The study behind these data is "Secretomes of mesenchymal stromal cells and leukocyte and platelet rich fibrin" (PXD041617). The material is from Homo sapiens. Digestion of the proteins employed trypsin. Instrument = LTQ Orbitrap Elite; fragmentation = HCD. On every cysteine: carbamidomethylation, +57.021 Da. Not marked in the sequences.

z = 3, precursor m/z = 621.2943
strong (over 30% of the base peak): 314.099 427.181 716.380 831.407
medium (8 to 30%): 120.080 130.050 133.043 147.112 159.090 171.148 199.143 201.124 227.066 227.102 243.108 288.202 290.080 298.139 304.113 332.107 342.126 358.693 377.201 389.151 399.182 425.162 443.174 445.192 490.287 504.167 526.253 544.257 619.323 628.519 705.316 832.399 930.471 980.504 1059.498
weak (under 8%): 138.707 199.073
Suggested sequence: (ac)-SDSLVVCEVDPELTEK
Assignment confidence: almost certain, 99%
PTMs: acetylation on the N-terminus
Molecular formula: C78H128N18O32S
Calculated mass: 1860.8663 Da
Precursor error: -2.8 ppm
Cleavages seen: 11 of 15
From protein: Glia maturation factor gamma (GMFG, O60234)
Location: 2-17
Organism: Homo sapiens
Peak assignments:
* 147.11 = y1
* 377.20 = y3
* 490.29 = y4
* 619.32 = y5
* 716.38 = y6
* 358.69 = y6 2+
* 831.41 = y7
* 930.47 = y8
* 130.05 = b1
* 332.11 = b3
* 445.19 = b4
* 544.26 = b5
* 227.07 = b2-H2O
* 314.10 = b3-H2O
* 427.18 = b4-H2O
* 526.25 = b5-H2O
* 304.11 = a3
* 171.15 = internal-VV-CO
* 199.14 = internal-VV
* 201.12 = internal-SL
* 227.10 = internal-PE
* 290.08 = internal-CE
* 342.13 = internal-DPE
* 133.04 = immonium C(cam)